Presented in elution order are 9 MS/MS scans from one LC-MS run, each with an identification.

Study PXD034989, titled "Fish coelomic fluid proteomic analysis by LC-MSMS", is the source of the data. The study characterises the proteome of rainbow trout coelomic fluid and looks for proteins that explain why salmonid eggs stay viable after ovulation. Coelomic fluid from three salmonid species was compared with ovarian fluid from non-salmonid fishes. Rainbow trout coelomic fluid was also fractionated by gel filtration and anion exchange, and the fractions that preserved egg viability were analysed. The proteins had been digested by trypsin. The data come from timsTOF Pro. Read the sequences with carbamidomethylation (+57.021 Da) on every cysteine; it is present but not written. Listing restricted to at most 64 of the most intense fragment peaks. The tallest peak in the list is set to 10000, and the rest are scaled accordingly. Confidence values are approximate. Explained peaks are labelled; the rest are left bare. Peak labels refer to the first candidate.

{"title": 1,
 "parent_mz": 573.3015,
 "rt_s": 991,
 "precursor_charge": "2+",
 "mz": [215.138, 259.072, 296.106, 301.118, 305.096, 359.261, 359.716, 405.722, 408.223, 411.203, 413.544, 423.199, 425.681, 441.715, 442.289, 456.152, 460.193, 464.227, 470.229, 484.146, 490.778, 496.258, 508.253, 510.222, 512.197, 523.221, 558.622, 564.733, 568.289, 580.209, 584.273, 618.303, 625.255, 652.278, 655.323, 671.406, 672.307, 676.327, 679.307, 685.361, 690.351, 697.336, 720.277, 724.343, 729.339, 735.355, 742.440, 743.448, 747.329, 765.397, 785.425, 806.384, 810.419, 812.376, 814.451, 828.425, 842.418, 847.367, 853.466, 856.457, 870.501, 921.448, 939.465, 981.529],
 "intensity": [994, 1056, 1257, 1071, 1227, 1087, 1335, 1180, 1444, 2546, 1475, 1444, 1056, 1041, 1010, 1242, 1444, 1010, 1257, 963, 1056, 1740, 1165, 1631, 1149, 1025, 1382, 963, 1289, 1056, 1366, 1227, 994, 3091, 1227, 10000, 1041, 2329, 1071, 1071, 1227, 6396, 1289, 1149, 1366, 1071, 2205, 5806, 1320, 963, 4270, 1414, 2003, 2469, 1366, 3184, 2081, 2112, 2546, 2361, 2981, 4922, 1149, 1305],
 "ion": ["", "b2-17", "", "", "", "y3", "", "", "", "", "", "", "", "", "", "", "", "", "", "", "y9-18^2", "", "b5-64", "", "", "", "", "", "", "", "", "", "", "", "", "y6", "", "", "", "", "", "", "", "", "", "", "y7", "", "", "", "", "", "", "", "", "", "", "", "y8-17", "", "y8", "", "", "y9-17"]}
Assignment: M[Oxidation]QQAPQSIVK
Confidence: highly likely
Other candidates: nothing close
Chemical formula: C48H84N14O16S
Measured neutral mass: 1144.588 Da
Order taken from the database: M1-Q2, P5-S7, I8-K10

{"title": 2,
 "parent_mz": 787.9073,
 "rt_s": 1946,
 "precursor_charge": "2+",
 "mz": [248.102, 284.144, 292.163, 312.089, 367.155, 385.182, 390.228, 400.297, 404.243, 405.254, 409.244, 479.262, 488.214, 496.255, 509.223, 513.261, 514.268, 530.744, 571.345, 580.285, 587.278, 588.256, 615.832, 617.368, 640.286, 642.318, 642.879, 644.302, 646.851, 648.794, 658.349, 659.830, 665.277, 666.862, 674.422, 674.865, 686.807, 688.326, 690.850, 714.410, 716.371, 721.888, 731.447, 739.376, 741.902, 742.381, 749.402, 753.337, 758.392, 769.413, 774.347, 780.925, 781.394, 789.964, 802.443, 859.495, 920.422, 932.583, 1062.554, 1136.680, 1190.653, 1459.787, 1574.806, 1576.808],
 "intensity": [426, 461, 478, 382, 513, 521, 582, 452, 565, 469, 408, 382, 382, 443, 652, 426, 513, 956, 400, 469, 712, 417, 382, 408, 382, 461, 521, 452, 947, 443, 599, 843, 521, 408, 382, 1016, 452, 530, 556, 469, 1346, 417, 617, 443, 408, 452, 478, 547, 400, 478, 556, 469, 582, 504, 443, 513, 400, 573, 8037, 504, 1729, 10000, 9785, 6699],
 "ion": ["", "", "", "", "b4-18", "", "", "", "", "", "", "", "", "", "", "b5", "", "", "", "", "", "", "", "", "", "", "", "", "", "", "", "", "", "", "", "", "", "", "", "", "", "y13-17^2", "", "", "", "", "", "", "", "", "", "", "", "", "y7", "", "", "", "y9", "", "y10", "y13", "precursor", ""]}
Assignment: DPATKPYQVVAETR
Confidence: highly likely
Other candidates: nothing close
Chemical formula: C69H111N19O23
Measured neutral mass: 1573.800 Da
Order taken from the database: P2-T4, P6-Y7, Q8-R14

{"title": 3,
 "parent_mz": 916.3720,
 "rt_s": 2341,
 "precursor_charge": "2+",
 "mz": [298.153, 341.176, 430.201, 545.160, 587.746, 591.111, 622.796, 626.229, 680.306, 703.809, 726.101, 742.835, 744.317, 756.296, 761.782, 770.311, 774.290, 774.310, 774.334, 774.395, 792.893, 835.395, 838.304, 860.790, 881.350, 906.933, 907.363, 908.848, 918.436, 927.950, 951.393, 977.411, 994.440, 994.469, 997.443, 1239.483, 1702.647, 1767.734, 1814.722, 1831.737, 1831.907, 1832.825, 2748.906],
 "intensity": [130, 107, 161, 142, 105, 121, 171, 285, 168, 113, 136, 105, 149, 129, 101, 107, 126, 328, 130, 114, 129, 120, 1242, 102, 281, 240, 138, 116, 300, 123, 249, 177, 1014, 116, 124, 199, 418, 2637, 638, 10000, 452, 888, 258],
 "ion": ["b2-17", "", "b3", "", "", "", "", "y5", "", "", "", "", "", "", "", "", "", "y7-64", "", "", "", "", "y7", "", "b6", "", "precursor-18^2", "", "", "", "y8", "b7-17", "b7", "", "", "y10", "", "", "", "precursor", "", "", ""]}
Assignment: KWDYCQIPDCDGM[Oxidation]K
Confidence: highly likely
Other candidates: nothing close
Chemical formula: C77H114N20O26S3
Measured neutral mass: 1830.729 Da
Order taken from the database: K1-D3, C5-Q6, P8-D9, C10-K14

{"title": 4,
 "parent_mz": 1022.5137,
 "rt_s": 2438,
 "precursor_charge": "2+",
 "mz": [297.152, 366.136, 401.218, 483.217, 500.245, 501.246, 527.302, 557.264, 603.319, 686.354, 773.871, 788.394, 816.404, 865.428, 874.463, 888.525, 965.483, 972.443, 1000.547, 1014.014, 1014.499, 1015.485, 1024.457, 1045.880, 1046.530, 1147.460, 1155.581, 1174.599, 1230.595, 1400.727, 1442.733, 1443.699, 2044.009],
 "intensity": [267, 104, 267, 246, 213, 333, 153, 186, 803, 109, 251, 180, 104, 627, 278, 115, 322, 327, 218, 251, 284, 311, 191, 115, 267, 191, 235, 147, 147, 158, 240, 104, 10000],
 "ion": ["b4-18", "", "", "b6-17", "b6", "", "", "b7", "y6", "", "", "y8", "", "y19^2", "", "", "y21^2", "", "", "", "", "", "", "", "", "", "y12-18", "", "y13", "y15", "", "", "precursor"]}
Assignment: GGSIGQGSGIGQGSIGQGSNIGR
Confidence: highly likely
Other candidates: nothing close
Chemical formula: C81H138N30O32
Measured neutral mass: 2043.013 Da
Order taken from the database: S3-I4, G5-Q6, G9-I10, G11-I15, G16-Q17, G18-R23

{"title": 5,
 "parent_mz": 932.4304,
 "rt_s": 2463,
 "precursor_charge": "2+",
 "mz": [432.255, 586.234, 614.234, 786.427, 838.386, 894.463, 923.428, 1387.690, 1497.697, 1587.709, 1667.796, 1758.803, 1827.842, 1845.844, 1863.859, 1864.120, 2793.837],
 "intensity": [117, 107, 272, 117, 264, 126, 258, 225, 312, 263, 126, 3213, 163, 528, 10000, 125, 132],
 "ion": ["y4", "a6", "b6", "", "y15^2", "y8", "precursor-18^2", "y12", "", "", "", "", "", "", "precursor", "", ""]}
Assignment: TSCGAHLENGEYLLSGR
Confidence: highly likely
Other candidates: nothing close
Chemical formula: C77H122N24O28S
Measured neutral mass: 1862.846 Da
Order taken from the database: T1-S2, C3-A5, L7-N9, G10-L13, L14-R17

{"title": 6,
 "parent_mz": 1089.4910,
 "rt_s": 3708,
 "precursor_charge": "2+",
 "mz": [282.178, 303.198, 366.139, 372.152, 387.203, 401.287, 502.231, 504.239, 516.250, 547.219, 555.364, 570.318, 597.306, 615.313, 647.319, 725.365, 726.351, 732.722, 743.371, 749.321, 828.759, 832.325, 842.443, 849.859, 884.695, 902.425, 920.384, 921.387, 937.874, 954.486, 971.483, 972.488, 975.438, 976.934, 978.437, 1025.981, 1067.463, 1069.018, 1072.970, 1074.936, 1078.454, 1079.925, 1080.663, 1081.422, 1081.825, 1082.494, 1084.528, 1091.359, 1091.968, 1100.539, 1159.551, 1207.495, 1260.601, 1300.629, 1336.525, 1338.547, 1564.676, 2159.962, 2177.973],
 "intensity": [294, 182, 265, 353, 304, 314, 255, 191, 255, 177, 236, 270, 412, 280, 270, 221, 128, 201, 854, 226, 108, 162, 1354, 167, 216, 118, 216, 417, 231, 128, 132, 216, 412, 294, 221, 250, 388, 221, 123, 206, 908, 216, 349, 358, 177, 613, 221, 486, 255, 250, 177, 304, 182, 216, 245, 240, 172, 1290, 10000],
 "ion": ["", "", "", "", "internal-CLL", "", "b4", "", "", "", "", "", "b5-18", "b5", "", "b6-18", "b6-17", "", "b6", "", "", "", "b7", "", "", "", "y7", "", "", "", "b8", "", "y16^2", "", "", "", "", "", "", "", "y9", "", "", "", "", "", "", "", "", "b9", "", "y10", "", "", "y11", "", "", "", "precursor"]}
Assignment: EVCLLQVEEGTCNDDIQR
Confidence: highly likely
Other candidates: nothing close
Chemical formula: C87H144N26O35S2
Measured neutral mass: 2176.967 Da
Order taken from the database: E1-V2, C3-L4, G10-T11, C12-R18

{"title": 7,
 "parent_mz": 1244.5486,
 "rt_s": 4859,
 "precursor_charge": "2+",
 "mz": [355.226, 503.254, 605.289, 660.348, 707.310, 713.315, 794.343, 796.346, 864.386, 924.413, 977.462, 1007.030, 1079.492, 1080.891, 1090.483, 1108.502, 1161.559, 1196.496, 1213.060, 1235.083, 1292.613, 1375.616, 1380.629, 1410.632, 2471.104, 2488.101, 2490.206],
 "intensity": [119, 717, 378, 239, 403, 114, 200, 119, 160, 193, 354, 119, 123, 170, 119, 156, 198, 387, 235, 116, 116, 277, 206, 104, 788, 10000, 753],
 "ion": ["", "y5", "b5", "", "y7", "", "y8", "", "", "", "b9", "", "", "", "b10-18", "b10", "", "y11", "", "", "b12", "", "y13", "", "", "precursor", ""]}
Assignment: TEFQVGSDIMLACLESGM[Oxidation]SPSGR
Confidence: highly likely
Other candidates: nothing close
Chemical formula: C102H166N28O38S3
Measured neutral mass: 2487.083 Da
Order taken from the database: T1-V5, G6-I9, L11-A12, C13-E15, G17-M18, S19-R23

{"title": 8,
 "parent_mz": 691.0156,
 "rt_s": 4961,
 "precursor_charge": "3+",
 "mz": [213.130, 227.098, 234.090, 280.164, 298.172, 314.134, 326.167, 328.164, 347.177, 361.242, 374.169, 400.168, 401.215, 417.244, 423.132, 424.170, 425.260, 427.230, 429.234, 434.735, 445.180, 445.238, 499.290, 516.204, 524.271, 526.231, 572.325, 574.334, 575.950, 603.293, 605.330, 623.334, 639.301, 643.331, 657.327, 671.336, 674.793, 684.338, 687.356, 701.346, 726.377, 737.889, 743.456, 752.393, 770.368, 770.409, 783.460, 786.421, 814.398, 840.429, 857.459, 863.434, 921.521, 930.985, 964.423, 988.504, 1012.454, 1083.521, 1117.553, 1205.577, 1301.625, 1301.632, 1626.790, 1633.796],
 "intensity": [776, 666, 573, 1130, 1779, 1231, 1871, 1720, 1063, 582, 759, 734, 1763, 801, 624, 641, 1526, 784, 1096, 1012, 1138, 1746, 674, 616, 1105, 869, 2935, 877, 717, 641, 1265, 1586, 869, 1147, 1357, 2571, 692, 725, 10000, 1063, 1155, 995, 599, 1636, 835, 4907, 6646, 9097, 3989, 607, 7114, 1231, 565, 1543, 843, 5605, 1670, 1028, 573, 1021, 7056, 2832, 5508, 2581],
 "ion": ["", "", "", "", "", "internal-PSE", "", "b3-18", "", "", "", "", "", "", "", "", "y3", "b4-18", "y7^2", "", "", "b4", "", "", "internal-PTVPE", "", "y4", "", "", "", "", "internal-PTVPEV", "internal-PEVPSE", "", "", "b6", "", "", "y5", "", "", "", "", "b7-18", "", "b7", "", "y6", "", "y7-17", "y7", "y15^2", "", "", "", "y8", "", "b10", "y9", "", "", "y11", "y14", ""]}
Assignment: FPTVPEVPSEMAVDFHLR
Confidence: almost certain
Other candidates: nothing close
Chemical formula: C95H143N23O27S
Measured neutral mass: 2070.025 Da
Order taken from the database: F1-T3, P5-E6, P8-S9, H16-R18

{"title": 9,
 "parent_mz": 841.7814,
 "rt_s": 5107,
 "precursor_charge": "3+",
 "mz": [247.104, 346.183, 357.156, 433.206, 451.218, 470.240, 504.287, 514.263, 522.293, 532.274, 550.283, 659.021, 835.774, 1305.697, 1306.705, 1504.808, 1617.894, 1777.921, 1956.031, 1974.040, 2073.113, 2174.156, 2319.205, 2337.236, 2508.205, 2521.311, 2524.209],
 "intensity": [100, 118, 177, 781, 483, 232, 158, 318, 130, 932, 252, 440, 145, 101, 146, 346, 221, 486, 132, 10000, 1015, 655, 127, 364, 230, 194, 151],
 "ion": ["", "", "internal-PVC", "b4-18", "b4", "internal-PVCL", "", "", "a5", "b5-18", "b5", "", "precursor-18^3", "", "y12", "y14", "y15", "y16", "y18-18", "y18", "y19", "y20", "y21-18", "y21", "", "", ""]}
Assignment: SVYTVPVCLPTPHLAESELAAIR
Confidence: highly likely
Other candidates: nothing close
Chemical formula: C113H183N29O34S
Measured neutral mass: 2522.322 Da
Order taken from the database: S1-V2, P6-V7, P10-T11, P12-R23